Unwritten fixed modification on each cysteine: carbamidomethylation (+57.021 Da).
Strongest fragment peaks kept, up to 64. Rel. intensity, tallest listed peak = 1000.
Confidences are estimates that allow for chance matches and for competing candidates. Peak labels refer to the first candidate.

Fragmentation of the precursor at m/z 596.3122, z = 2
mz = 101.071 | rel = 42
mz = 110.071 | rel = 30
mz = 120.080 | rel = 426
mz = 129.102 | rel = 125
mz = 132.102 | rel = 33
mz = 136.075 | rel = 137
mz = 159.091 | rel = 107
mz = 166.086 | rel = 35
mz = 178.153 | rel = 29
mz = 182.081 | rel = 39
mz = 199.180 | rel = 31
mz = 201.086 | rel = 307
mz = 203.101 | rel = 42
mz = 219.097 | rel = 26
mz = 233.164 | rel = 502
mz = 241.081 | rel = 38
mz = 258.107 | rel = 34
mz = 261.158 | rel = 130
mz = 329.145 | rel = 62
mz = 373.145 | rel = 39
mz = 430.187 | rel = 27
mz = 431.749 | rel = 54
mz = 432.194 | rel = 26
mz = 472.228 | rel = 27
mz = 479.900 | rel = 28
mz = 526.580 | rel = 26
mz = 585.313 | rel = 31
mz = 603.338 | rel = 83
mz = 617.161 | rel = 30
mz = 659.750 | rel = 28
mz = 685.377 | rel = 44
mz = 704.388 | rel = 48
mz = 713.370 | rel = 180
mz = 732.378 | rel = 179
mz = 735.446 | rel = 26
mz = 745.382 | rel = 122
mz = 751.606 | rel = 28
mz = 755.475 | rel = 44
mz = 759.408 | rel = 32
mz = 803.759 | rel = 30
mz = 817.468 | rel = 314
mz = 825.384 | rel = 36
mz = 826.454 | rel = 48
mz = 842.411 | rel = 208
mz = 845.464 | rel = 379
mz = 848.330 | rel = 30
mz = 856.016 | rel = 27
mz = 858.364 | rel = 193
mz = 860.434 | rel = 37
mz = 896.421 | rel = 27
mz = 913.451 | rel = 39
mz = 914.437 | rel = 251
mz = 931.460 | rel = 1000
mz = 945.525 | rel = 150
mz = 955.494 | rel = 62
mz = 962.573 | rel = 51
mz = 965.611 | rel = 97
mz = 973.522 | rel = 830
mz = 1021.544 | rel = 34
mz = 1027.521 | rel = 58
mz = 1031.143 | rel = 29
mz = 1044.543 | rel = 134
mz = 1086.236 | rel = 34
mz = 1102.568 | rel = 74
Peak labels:
m/z 219.097: y2
m/z 745.382: y6
m/z 931.460: y7
m/z 1044.543: y8
m/z 261.158: b2
m/z 603.338: b4
m/z 732.378: b5
m/z 845.464: b6
m/z 973.522: b7
m/z 1102.568: b8
m/z 201.086: y2-H2O
m/z 329.145: y3-H2O
m/z 913.451: y7-H2O
m/z 914.437: y7-NH3
m/z 1027.521: y8-NH3
m/z 233.164: a2
m/z 704.388: a5
m/z 817.468: a6
m/z 945.525: a7
m/z 258.107: internal QE
m/z 472.228: internal WRE
m/z 585.313: internal LWRE
m/z 101.071: imm Q
m/z 120.080: imm F
m/z 159.091: imm W
Best hit: FLWRELQEA
ID confidence: 0.99
Theoretical neutral mass: 1190.6084 Da; Intensity explained: 72%; From protein: GPI-anchor transamidase component GPAA1 (GPAA1, O43292); Position in protein: 562-570; Neutral mass: 1190.610 Da; Residues whose order the peaks leave open: none

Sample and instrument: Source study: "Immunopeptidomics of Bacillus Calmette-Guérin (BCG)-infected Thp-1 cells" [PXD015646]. Sample conditions: organism: Homo sapiens infected with Mycobacterium bovis BCG; strain: THP-1; material: macrophage-like cells (PMA-differentiated); treatment: infection with BCG-GFP; extract: HLA class I-bound peptides (W6/32 immunoprecipitation); fraction: pooled odd HPLC fractions. Note that the peptides were measured with no protease digestion. Instrument for these spectra: Orbitrap Fusion Lumos.